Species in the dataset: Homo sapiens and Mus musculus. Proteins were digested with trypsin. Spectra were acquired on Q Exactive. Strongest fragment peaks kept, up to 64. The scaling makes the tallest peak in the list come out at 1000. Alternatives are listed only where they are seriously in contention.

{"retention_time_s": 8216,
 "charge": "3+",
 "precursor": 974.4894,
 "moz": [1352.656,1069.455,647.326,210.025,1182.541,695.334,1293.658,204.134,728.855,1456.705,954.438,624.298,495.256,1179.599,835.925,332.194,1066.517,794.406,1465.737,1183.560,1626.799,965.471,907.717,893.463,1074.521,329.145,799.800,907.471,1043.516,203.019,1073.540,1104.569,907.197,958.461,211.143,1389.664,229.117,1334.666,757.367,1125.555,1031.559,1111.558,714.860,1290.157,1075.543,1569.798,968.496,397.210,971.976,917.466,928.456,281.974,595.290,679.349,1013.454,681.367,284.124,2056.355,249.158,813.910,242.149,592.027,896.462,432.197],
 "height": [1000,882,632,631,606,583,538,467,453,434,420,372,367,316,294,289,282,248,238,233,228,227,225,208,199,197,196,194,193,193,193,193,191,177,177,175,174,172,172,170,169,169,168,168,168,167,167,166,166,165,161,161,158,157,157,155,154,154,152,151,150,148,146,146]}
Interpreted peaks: y2 +GK 204.13, y3 +Q 332.19, y4 +Y 495.26, y5 +E 624.30, y6 +A 695.33, y7 +V 794.41, y8 +C[+57.0215] 954.44, y9 +D 1069.46, y10 +L 1182.54, y12 +GL 1352.66, y13 +I 1465.74, y16++ +LNY 928.46, y18++ +ET 1043.52, b9 965.47, b10 +T 1066.52, b11 +L 1179.60, b12 +N 1293.66, b12++ 647.33, b13 +Y 1456.71, b13++ 728.86, b14 +I 1569.80, b15 +G 1626.80, b15++ 813.91, b7-H2O 681.37, p-H2O+++ 968.50, internal LD 229.12
Interpretation: ALESAVQHETLNYIGLLDC[+57.0215]VAEYQGK
Chance of being right: 90%
Modifications: carbamidomethylation on C19
Molecular formula: C128H201N33O43S
Mass error: +6.4 ppm
Intensity explained: 57%
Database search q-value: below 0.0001
Protein match: Mitochondrial genome maintenance exonuclease 1 (MGME1, Q9BQP7)
Species: Homo sapiens
Measured neutral mass: 2920.446 Da